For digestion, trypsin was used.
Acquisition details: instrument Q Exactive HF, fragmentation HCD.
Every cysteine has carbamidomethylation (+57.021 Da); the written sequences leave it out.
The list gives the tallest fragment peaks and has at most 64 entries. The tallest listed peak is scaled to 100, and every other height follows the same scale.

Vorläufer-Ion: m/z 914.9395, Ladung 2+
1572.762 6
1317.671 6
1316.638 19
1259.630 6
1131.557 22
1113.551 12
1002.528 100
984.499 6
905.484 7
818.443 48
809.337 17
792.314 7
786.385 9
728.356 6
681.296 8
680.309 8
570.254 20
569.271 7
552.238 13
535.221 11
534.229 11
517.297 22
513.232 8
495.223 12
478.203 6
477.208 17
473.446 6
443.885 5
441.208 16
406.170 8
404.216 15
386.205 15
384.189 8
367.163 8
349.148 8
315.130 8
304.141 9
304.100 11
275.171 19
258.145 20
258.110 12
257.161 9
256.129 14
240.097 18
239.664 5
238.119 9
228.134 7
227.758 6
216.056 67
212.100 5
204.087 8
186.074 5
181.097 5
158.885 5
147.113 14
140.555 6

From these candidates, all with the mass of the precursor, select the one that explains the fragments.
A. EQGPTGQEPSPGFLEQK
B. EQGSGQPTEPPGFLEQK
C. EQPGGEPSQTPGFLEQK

EQGPTGQEPSPGFLEQK, labeled A. Matched b and y fragment ions: 15 for A, 8 for B and 7 for C.

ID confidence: very strong, 99%
What each peak is: y9+ = 1002.528, y7+ = 818.443, y4+ = 517.297, y10+ = 1131.557, y2-NH3+ = 258.145, b6+ = 570.254, y12+ = 1316.638, y2+ = 275.171, b2-H2O+ = 240.097, b8-H2O+ = 809.337, y3-H2O+ = 386.205, y3+ = 404.216, y1+ = 147.113, int(GPT) = 256.129, b6-H2O+ = 552.238, b5-H2O+ = 495.223, y10-H2O+ = 1113.551, b2+ = 258.110, y15++ = 786.385, int(GPT-H2O) = 238.119, y2-H2O+ = 257.161, b3+ = 315.130, int(QGPT) = 384.189, b7-H2O+ = 680.309, b5+ = 513.232, b7-NH3+ = 681.296, y8+ = 905.484, y11+ = 1259.630